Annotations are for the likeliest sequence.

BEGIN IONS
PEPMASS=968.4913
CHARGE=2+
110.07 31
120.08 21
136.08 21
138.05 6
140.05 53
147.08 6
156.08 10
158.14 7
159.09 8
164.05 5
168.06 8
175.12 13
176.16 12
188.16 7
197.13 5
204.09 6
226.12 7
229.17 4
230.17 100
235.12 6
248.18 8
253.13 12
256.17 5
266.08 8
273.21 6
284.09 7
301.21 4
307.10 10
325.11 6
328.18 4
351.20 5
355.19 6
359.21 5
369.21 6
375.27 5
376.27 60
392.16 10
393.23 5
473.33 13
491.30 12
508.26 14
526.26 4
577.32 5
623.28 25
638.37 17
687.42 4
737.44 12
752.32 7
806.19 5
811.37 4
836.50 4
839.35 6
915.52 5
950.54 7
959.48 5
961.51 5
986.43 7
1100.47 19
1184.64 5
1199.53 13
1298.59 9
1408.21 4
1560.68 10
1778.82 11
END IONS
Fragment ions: 230.17 = whole tag; 376.27 = y1; 623.28 = b3; 120.08 = imm F; 136.08 = imm Y; 1100.47 = b7; 638.37 = y3; 508.26 = b2; 1199.53 = b8; 491.30 = y2; 737.44 = y4; 1560.68 = b11; 1298.59 = b9; 986.43 = b6; 950.54 = y6; 752.32 = b4; 839.35 = b5; 959.48 = prec-H2O²⁺; 393.23 = b1; 1184.64 = y8; 836.50 = y5; 811.37 = a5
Candidate: (+229.16)-YDDESFNVVFDK(+229.16) (prob. 0.99)
Mods: a TMT 6/10/11-plex tag on the N-terminus and a TMT 6/10/11-plex tag on K12
Molecular formula: C83[13C]8H132N16[15N]2O28
Mass error: +0.7 ppm
Explained intensity: 51%
Species: Nematostella vectensis

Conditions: The sample originates from Nematostella vectensis. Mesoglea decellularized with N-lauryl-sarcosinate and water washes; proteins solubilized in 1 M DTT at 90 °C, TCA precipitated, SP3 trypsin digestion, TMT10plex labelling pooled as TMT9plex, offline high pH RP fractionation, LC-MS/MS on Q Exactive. Enzymatic digestion was performed using trypsin. The measurements were made on Q Exactive.